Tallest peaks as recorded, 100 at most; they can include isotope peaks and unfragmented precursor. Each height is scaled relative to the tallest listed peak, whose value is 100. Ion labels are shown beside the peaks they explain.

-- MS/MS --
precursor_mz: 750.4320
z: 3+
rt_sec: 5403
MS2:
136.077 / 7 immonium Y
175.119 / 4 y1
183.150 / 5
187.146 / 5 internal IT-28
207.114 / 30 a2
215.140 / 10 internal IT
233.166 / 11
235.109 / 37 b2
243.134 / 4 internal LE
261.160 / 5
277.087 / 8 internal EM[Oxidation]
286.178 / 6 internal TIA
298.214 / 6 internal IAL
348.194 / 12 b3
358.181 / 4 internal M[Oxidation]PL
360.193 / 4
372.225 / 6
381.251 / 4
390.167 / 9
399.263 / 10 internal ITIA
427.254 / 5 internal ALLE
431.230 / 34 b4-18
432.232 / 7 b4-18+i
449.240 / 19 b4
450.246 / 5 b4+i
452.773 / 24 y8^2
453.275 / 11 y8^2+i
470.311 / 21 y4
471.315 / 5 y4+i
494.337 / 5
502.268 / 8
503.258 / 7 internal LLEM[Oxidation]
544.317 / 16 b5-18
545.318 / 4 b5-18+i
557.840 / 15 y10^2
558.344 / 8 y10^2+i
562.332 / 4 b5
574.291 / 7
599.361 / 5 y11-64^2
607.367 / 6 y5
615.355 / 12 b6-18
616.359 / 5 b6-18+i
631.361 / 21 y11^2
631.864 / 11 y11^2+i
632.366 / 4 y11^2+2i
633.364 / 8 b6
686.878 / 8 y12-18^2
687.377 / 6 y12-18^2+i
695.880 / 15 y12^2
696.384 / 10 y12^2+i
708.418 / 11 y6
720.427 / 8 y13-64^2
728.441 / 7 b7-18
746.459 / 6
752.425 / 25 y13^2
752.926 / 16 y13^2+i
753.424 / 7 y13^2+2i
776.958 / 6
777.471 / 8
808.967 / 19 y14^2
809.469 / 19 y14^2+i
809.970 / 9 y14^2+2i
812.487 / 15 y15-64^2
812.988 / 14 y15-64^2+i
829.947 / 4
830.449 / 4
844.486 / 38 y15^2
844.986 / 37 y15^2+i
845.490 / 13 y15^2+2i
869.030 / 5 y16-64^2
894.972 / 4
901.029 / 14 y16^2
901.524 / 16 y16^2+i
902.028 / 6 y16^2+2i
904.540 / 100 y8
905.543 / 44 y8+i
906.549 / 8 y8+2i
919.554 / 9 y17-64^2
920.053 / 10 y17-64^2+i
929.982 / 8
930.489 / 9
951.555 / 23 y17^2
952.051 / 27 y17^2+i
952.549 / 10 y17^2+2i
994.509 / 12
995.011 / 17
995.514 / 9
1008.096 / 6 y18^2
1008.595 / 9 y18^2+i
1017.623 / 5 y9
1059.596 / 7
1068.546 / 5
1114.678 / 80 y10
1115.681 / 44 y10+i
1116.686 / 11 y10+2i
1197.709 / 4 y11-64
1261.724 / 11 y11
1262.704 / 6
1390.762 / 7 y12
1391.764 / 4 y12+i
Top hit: AYITIALLEM[Oxidation]PLPVTHPVVR (firm)
Modified residues: oxidation on M10
Formula: C105H173N25O27S
Mass error: +3.9 ppm
Bonds covered: 15 of 19
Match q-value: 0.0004
Organism: Bos taurus
Cleavage: one end was not made by the enzyme

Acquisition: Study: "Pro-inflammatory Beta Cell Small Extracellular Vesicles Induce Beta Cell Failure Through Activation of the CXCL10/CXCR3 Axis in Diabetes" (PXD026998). The specimen is from Mus musculus. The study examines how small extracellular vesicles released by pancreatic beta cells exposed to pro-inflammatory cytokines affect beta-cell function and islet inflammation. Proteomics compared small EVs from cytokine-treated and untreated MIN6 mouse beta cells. The peptides come from proteins digested with trypsin. The instrument in this experiment was Orbitrap Fusion Lumos; ions were fragmented by HCD.